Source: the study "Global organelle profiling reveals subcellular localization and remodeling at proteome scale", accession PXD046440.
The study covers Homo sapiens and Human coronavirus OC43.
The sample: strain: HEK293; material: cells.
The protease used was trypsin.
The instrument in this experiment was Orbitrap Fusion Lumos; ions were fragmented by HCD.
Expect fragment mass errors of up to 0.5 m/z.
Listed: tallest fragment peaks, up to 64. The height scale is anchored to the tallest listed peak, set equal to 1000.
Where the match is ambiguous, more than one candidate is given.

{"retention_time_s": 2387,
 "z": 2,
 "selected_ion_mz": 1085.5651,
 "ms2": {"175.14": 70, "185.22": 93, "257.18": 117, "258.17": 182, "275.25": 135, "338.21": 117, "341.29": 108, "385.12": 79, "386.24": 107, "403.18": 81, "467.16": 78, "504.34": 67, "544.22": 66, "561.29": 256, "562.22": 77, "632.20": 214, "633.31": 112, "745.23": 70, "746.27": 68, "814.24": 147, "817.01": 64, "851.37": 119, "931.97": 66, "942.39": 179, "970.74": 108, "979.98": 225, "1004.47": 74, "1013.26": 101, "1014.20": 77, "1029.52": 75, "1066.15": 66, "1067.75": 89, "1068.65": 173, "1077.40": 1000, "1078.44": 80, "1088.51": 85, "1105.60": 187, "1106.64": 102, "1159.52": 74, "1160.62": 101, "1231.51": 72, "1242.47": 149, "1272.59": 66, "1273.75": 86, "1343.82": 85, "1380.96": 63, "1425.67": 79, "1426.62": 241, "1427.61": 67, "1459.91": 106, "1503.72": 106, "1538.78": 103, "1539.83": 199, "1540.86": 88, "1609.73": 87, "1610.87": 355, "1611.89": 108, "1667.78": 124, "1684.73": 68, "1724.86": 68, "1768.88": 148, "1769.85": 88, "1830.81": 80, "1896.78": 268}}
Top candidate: LVQENQWLREELAGTQQK, firm
Mods: none | Chemical formula: C94H152N28O31 | Error: -1.0 ppm | Share of listed intensity explained: 45% | Bond coverage: 12 of 17 | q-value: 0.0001 | Source protein: Kinesin light chain 2 (KLC2, Q9H0B6)
Peaks accounted for: a2 (185.22); y2-18 (257.18); y2-17 (258.17); y2 (275.25); b3 (341.29); y3-18 (385.12); y3-17 (386.24); y3 (403.18); y4 (504.34); y5-17 (544.22); y5 (561.29); y5 13C (562.22); y6 (632.20); y6 13C (633.31); y7 (745.23); y14^2+ (851.37); y16-18^2+ (970.74); y16^2+ (979.98); y17^2+ (1029.52); parent-17^2+ (1077.40); y10 (1159.52); y11 (1272.59); b11 (1425.67); b12 (1538.78); b13 (1609.73)